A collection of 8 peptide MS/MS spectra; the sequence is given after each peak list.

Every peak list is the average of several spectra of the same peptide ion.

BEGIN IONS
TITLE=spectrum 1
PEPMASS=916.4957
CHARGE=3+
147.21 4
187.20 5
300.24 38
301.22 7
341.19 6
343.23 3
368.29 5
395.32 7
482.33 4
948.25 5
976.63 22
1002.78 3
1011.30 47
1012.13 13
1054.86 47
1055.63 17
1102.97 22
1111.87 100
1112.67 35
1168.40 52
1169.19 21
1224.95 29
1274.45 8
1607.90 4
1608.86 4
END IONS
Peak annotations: 300.24: b3, 1011.30: y18++, 1054.86: y19++, 1102.97: y20-H2O++ or y20-NH3++, 1111.87: y20++, 1168.40: y21++, 1224.95: y22++, 1274.45: y23++, 1607.90: y13, 1608.86: y13 M+1
First choice: SLVLLNSAGSVVPNYSFIPLSEERR
Chance of being right: 0.90
Formula: C123H199N33O38

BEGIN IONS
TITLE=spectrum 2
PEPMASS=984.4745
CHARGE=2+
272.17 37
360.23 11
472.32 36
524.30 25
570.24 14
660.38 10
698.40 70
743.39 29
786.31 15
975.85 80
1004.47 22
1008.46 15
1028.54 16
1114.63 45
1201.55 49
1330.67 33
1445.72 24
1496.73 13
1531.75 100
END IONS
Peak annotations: 272.17: y2, 472.32: y4, 524.30: b5, 698.40: y6, 975.85: parent-H2O++, 1114.63: y11, 1201.55: y12, 1330.67: y13, 1496.73: b15, 1531.75: y15
First choice: VLSHSNESSNGASPEISPR
Chance of being right: 0.90
Formula: C80H130N26O32

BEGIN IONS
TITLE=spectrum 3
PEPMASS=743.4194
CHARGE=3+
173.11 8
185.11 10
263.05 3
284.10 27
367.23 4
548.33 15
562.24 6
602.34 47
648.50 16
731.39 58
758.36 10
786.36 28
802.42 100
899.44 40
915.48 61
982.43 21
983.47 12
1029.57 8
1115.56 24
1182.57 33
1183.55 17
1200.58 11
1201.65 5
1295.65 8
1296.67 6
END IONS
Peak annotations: 548.33: b10-H2O++, 602.34: y5, 648.50: b12-H2O++, 731.39: y6, 758.36: a7, 786.36: b7, 802.42: y7, 899.44: b8, 915.48: y8, 982.43: b9-H2O, 983.47: b9-H2O M+1, 1115.56: y10, 1182.57: b11-H2O, 1183.55: b11-H2O M+1, 1200.58: b11, 1201.65: b11 M+1, 1295.65: b12-H2O, 1296.67: b12-H2O M+1
First choice: SHPLFFGITLSLLAEIINSR
Chance of being right: 0.90
Formula: C104H166N26O28

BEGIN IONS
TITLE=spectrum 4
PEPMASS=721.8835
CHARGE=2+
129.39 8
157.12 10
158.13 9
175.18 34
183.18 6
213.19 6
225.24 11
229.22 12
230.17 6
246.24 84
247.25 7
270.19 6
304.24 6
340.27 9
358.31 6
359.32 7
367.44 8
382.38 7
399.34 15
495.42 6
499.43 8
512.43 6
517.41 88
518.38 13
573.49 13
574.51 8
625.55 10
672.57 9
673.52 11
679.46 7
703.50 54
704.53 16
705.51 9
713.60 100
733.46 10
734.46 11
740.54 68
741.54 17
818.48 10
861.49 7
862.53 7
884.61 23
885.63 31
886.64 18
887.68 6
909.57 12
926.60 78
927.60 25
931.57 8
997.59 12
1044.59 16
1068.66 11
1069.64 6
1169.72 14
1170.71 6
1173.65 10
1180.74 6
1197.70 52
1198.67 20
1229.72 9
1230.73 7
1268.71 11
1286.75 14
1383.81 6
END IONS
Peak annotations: 157.12: y1-H2O, 175.18: y1, 229.22: y2-NH3, 246.24: y2, 270.19: b2, 358.31: y3-NH3, 382.38: b3-NH3, 399.34: b3, 495.42: b4-NH3, 499.43: b9++ or y5-H2O, 512.43: b4, 517.41: y5, 518.38: y5 M+1, 625.55: b5, 703.50: y7, 704.53: y7 M+1, 740.54: b6, 741.54: b6 M+1, 818.48: y8, 909.57: b8-NH3, 926.60: b8, 927.60: b8 M+1, 931.57: y9, 997.59: b9, 1044.59: y10, 1068.66: b10, 1069.64: b10 M+1, 1169.72: a11, 1173.65: y11, 1180.74: b11-NH3, 1197.70: b11, 1198.67: b11 M+1, 1268.71: b12, 1286.75: y12
First choice: RLELIDADAAEAR
Chance of being right: 0.99
Formula: C60H103N19O22

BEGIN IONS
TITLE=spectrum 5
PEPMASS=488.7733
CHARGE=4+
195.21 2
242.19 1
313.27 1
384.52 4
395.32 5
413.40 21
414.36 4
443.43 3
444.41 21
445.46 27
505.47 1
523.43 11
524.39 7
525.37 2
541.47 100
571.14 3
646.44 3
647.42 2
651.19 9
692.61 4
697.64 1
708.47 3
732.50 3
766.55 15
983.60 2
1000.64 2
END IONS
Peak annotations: 444.41: y4, 523.43: b4-H2O or y5-H2O, 541.47: y5 or b4, 708.47: b6-NH3, 766.55: y7, 983.60: b8-NH3, 1000.64: b8
First choice: RIRDPSFQVSPQPPLSK
Chance of being right: 0.90
Formula: C87H142N26O25

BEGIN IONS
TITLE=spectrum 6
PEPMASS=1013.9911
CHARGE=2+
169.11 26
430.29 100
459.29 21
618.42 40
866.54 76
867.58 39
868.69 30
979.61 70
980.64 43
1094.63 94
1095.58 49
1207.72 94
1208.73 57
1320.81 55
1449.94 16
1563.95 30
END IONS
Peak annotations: 430.29: y4, 618.42: y6, 866.54: y8, 867.58: y8 M+1, 979.61: y9, 980.64: y9 M+1, 1094.63: y10, 1095.58: y10 M+1, 1207.72: y11, 1208.73: y11 M+1, 1320.81: y12, 1563.95: y14
First choice: TM[Oxidation]NTDQLLDLFTSTPASR
Chance of being right: 0.90
Formula: C85H139N23O32S

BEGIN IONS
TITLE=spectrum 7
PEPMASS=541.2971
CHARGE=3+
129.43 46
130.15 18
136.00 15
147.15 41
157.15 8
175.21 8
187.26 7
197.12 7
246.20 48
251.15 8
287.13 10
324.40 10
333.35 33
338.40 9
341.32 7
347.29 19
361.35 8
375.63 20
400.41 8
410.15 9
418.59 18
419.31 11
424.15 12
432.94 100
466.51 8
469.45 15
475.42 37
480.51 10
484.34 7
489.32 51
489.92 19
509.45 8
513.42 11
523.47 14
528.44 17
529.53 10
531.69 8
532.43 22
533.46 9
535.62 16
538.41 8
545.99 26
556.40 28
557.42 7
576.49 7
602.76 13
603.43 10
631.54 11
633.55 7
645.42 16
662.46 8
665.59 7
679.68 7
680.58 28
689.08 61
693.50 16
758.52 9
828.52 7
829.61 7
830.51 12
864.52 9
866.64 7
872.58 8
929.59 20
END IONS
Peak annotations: 130.15: y1-NH3, 136.00: b2++, 147.15: y1, 246.20: y2, 341.32: b3, 347.29: b6++, 361.35: y3, 375.63: b7++, 400.41: y4-H2O, 432.94: b8++, 469.45: b4, 480.51: b9-H2O++, 489.32: b9++, 528.44: a5, 532.43: y5, 533.46: y5 M+1, 535.62: parent-H2O+++, 538.41: b5-H2O, 545.99: b10++, 556.40: b5, 557.42: b5 M+1, 602.76: b11++, 631.54: b12++, 645.42: y6, 689.08: b13++, 693.50: b6, 758.52: y7, 864.52: b8, 872.58: y8, 929.59: y9
First choice: RLAQSHGNLLNGDVK
Chance of being right: 0.99
Formula: C68H116N24O22

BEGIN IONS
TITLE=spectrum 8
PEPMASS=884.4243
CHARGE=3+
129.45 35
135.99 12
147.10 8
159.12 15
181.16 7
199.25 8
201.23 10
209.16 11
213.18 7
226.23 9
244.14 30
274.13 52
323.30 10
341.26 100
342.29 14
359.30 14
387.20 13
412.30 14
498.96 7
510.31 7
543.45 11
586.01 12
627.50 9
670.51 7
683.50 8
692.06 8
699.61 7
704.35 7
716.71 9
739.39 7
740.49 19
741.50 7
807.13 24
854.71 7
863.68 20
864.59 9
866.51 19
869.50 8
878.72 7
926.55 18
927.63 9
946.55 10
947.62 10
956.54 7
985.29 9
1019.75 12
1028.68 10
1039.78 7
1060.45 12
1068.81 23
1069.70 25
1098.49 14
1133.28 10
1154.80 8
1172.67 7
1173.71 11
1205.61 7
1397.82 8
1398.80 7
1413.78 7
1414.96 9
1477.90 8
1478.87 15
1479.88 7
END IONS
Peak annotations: 147.10: y1, 226.23: y2-H2O, 244.14: y2, 274.13: b3, 323.30: y3-H2O, 341.26: y3, 387.20: b4, 412.30: y4, 627.50: b12++, 683.50: y7, 692.06: b13++, 740.49: y8, 741.50: y8 M+1, 807.13: b15++, 863.68: b16++, 869.50: b9-H2O, 878.72: parent-H2O+++, 926.55: y9, 927.63: y9 M+1, 956.54: b17++, 985.29: b18++, 1028.68: b19++, 1039.78: y10, 1133.28: y21++, 1154.80: y11
First choice: SADIKPSTSHNDEDDLWGSIAAPPK
Chance of being right: 0.99
Formula: C114H175N31O42

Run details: Derived from Zea mays. Which fragmentation method? HCD. MS2 resolution: low (0.5 m/z tolerance).